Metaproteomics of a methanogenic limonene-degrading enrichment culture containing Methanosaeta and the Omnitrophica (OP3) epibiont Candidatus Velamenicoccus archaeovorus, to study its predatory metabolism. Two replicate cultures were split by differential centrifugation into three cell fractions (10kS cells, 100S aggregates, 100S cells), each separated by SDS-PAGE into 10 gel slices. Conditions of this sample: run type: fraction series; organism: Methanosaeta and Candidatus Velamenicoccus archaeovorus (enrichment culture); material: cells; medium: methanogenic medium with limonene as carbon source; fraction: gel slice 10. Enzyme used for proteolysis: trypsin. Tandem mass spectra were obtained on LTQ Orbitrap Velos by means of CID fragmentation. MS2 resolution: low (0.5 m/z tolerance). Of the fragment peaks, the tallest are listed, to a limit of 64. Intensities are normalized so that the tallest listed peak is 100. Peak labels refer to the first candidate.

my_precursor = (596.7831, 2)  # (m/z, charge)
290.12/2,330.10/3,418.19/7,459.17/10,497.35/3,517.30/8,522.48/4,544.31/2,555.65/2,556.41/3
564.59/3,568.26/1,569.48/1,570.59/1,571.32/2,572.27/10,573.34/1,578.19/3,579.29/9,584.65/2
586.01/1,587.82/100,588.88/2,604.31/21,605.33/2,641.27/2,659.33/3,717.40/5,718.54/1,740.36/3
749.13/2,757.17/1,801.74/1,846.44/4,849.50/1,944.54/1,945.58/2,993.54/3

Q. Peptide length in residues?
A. Length: 10 residues.

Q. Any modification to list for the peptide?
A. Yes, modified as follows: oxidation on M3.

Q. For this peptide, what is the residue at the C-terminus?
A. Arginine, R.

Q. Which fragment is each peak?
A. 290.12 = y2 +DR | 418.19 = y3 +Q | 517.30 = y4 +V | 604.31 = y5 +S | 717.40 = y6 +L | 846.44 = y7 +E | 993.54 = y8 +M(ox) | 497.35 = y8^2+ | 330.10 = b3-NH3 | 459.17 = b4-NH3 | 572.27 = b5-NH3 | 659.33 = b6-NH3 | 587.82 = p-H2O^2+ | 573.34 = b5-NH3 13C | 605.33 = y5 13C | 718.54 = y6 13C

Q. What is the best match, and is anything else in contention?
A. QAM(ox)ELSVQDR
Confidence: 99%
Competing matches: n/a

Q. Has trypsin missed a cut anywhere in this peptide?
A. No missed cleavages.

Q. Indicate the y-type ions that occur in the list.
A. y2, y3, y4, y5, y6, y7 and y8.

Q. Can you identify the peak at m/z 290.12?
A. The annotation at m/z 290.12 is y2, which stands for the last 2 residues (DR), charge 1+.

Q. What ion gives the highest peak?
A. It is p-H2O^2+ at m/z 587.82: the whole peptide after loss of water.